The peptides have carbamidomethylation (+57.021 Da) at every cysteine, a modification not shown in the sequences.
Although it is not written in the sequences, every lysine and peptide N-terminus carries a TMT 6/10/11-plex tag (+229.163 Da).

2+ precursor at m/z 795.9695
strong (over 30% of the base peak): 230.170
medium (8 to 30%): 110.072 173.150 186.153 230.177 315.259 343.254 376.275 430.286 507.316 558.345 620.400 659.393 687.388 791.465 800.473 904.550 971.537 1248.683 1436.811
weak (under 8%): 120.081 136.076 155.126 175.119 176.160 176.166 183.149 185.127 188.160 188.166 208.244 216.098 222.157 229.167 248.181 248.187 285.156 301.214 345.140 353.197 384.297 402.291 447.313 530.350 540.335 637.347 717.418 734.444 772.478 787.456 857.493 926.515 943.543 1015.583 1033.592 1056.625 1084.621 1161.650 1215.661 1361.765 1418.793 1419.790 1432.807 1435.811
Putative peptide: ISQEIGNLMK
Probability correct: 99%
Elemental formula: C64[13C]8H125N15[15N]2O20S | Precursor mass error: +1.8 ppm | Cleavages seen: 9 of 9 | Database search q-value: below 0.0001
Peak identities: 230.170 is cleaved tag, 687.388 is b4, 376.275 is y1, 315.259 is a1, 343.254 is b1, 791.465 is y5, 971.537 is b7, 507.316 is y2, 659.393 is a4, 558.345 is b3, 430.286 is b2, 1248.683 is y9, 904.550 is y6, 800.473 is b5, 620.400 is y3, 857.493 is b6, 1084.621 is b8, 530.350 is a3, 345.140 is int(SQE), 216.098 is int(SQ), 734.444 is y4, 943.543 is a7, 772.478 is a5, 1033.592 is y7, 285.156 is int(IGN), 1056.625 is a8, 540.335 is b3-H2O, 1215.661 is b9, 402.291 is a2, 787.456 is parent-NH3++, 1161.650 is y8, 717.418 is y4-NH3, 1015.583 is y7-H2O

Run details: Source organism: Homo sapiens. The sample: run type: fraction series; material: cells; fraction: 6. The proteins underwent trypsin digestion. Mass spectrometer: Q Exactive HF. Fragmentation method: HCD.